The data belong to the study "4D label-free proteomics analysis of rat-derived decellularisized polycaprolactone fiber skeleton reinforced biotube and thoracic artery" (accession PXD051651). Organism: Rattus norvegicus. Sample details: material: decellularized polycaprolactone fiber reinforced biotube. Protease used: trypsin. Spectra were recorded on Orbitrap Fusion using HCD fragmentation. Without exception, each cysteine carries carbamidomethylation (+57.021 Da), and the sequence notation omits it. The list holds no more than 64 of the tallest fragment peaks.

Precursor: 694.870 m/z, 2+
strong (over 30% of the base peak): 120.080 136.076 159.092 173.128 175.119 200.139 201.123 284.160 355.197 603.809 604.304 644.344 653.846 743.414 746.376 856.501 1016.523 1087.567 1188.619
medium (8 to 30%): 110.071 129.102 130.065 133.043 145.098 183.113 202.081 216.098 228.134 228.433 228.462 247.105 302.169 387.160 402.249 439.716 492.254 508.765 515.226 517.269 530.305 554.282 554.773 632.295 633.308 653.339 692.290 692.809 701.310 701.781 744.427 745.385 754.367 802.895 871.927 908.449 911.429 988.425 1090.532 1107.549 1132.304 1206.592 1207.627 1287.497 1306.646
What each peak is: 133.043: C(cam) immonium, 173.128: a2, 175.119: y1, 183.113: b2-18, 200.139: int(NL-28), 201.123: b2, 228.134: int(NL), 284.160: b3-18, 302.169: b3, 355.197: b4-18, 402.249: y3, 508.765: y8(2+), 515.226: b5-18, 530.305: y4, 644.344: y5, 743.414: y6, 745.385: b7, 856.501: y7, 1016.523: y8, 1087.567: y9, 1188.619: y10
Call: SLTACLVNQNLR
Estimated confidence: 0.99
Mods: only the fixed ones
Chemical formula: C57H101N19O19S
Explained intensity: 51%
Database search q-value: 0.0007
Protein match: Thy-1 membrane glycoprotein (Thy1, P01830)
Residues: 24-35
Protein's organism: Rattus norvegicus
Neutral mass: 1387.725 Da
Termini: one end was not made by the enzyme
Order not fixed by the main ion series: S1-L2, N10-L11